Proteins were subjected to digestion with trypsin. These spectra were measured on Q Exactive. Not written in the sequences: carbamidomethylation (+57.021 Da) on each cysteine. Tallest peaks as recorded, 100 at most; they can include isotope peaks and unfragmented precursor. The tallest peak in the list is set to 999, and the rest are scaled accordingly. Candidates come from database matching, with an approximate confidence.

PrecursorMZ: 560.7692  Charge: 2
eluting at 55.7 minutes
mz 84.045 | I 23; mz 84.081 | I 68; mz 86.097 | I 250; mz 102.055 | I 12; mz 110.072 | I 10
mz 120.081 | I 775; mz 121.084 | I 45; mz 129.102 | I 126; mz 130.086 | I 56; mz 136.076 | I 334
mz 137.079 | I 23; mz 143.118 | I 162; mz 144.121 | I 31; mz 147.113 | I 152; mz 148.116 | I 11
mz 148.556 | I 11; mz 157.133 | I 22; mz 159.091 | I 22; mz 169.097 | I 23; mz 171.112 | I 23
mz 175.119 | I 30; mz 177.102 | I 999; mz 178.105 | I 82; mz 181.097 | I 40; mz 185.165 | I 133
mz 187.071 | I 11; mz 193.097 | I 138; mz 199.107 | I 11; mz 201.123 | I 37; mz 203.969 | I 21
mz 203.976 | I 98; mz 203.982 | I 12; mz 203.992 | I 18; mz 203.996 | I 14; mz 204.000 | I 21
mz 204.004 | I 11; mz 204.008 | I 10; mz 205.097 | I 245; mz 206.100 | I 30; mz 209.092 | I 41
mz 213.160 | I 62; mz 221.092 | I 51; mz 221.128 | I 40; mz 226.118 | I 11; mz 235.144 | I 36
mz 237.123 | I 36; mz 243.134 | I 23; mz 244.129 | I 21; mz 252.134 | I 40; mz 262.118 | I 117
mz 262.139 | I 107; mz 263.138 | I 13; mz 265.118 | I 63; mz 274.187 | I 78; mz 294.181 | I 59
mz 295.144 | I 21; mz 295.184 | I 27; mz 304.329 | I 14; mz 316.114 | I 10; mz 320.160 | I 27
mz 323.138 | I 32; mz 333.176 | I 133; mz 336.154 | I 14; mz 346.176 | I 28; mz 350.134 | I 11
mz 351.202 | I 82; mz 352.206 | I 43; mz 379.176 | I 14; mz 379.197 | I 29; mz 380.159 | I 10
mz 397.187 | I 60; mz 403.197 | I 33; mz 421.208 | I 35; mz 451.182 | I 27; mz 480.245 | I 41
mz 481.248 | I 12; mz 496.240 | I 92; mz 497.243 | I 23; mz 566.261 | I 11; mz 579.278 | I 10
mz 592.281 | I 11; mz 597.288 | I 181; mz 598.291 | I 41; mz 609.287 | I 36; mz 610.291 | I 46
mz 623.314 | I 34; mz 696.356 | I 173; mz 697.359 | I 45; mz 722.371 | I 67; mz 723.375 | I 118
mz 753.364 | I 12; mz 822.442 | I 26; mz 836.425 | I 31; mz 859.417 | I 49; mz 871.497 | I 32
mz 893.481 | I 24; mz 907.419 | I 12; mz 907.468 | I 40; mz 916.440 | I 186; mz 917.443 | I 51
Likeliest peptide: GFGYVTYADK
Assignment confidence: 0.99
PTMs: none
Elemental formula: C53H73N11O16
Monoisotopic mass: 1119.5237 Da
Precursor error: +0.2 ppm
Residues the ladder does not order: G1-F2
Labelled peaks: 84.081 -> imm(K-NH3), 120.081 -> imm(F), 121.084 -> imm(F) M+1, 129.102 -> y1-H2O, 130.086 -> y1-NH3, 136.076 -> imm(Y), 137.079 -> imm(Y) M+1, 147.113 -> y1, 148.116 -> y1 M+1, 177.102 -> a2, 178.105 -> a2 M+1, 187.071 -> int. AD, 193.097 -> int. GY-CO, 201.123 -> int. VT, 205.097 -> b2, 206.100 -> b2 M+1, 221.092 -> int. GY, 235.144 -> int. YV-CO, 237.123 -> int. TY-CO, 244.129 -> y2-H2O, 262.118 -> b3, 262.139 -> y2, 263.138 -> int. YV, 265.118 -> int. TY, 320.160 -> int. GYV, 333.176 -> y3, 336.154 -> int. TYA, 350.134 -> int. YAD, 421.208 -> y7-H2O(2+), 451.182 -> int. TYAD, 496.240 -> y4, 497.243 -> y4 M+1, 579.278 -> y5-H2O, 597.288 -> y5, 598.291 -> y5 M+1, 696.356 -> y6, 697.359 -> y6 M+1, 859.417 -> y7, 916.440 -> y8, 917.443 -> y8 M+1